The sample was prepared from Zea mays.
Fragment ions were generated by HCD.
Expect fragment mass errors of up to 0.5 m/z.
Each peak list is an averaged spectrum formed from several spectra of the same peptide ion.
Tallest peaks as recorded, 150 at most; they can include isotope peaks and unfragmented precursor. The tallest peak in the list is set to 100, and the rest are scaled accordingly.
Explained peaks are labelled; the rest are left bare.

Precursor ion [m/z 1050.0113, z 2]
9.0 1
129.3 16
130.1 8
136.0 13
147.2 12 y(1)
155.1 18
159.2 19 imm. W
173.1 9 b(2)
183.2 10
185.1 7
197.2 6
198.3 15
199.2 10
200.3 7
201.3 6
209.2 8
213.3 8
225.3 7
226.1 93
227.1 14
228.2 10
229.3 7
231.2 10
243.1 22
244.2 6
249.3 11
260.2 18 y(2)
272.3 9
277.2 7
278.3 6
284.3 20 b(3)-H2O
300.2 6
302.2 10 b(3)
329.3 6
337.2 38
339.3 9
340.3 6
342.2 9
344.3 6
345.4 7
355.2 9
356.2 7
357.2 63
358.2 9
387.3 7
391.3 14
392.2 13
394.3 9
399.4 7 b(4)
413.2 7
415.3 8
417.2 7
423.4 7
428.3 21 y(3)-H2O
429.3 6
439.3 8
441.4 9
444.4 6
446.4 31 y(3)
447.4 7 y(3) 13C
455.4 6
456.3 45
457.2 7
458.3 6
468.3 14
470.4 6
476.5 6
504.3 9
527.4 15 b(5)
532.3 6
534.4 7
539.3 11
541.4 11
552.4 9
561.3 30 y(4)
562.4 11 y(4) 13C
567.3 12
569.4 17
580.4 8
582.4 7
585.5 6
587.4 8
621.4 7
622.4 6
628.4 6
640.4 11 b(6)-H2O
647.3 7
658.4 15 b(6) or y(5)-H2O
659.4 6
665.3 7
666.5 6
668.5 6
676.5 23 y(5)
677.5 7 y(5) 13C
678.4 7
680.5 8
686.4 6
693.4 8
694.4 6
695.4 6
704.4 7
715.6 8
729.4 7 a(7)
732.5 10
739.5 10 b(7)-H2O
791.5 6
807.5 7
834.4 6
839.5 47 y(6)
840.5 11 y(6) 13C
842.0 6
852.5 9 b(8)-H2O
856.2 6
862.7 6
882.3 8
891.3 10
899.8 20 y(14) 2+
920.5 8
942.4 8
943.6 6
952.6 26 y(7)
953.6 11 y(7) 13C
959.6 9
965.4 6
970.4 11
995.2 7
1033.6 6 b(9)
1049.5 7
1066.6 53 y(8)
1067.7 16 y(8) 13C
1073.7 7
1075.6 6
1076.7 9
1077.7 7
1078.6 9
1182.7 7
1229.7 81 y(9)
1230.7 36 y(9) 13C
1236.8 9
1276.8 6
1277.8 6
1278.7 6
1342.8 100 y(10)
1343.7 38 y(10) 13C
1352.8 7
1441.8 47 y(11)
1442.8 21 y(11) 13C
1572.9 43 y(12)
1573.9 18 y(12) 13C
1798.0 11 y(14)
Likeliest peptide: ATEPQMVLYNIYDDWLK, probability 0.99
Modifications: none
Molecular formula: C97H143N21O29S
Calculated mass: 2098.0081 Da
Explained intensity: 44%
Order taken from the database: A1-T2